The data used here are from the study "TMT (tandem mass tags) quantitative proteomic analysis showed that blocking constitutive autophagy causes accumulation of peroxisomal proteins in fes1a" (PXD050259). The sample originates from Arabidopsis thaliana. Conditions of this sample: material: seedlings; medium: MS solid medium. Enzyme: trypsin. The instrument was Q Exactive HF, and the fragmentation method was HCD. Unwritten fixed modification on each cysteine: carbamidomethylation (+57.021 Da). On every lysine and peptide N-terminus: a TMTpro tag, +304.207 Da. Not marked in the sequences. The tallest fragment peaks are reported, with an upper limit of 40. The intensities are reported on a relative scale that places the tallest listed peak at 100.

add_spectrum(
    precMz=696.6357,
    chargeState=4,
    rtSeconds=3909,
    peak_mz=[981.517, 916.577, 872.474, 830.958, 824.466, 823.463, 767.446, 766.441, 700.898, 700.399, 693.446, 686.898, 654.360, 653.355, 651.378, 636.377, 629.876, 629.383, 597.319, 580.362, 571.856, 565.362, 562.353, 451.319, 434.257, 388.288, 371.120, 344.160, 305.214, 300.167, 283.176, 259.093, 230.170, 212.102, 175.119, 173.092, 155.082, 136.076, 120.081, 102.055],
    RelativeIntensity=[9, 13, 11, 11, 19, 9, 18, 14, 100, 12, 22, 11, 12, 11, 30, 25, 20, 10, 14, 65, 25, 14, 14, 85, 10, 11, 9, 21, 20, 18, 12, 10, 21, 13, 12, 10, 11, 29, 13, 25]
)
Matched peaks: 102.055 = imm E | 136.076 = imm Y | 155.082 = int. TA-H2O | 173.092 = int. TA | 259.093 = int. EE | 305.214 = whole tag | 434.257 = b1 | 451.319 = y1 | 562.353 = y2-H2O | 571.856 = b4(2+) | 580.362 = y2 | 597.319 = b2 | 636.377 = b5(2+) | 693.446 = y3 | 700.898 = b6(2+) | 830.958 = b8(2+) | 872.474 = b9-H2O(2+) | 981.517 = b11(2+)
What it could be: {"EYLKEEPYTAEEIEK": "very strong, 99%"}
PTMs: only the fixed ones
Calculated monoisotopic mass: 2782.5098 Da
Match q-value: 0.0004
Precursor neutral mass: 2782.514 Da